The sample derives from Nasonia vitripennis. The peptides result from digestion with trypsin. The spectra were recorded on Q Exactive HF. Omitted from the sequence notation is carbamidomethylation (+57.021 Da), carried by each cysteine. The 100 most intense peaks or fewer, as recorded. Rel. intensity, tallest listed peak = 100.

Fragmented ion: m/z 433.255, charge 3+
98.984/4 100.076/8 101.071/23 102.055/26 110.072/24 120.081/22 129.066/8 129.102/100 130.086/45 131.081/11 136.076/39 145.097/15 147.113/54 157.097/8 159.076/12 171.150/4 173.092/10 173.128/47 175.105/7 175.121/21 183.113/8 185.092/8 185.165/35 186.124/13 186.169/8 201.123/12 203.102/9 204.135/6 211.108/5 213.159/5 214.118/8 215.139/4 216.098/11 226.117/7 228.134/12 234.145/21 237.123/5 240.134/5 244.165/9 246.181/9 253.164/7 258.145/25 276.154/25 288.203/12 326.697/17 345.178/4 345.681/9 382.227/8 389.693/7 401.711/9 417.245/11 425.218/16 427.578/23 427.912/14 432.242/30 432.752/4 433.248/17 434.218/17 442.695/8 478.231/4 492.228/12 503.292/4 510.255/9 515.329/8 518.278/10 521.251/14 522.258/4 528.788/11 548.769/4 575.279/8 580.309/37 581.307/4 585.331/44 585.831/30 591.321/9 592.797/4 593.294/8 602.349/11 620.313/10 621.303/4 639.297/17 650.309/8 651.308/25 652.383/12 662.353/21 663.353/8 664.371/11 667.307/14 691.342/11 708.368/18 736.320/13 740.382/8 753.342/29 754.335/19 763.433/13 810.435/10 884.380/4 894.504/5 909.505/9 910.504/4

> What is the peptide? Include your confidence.
1. KLRPGEVLEEK (almost certain)

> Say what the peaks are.
102.055 immonium E | 129.102 y1-H2O | 130.086 y1-NH3 | 147.113 y1 | 203.102 y3^2 | 258.145 y2-H2O | 276.154 y2 | 382.227 b7-NH3^2 | 427.578 precursor-NH3^3 | 427.912 precursor-NH3^3 iso1 | 503.292 b9-NH3^2 | 518.278 y4 | 528.788 y9^2 | 585.331 y10^2 | 585.831 y10^2 iso1 | 664.371 b6-NH3

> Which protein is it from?
non-specific serine/threonine protein kinase (A0A7M7T6N7), residues 1903 to 1913 (shared; other genes: 6).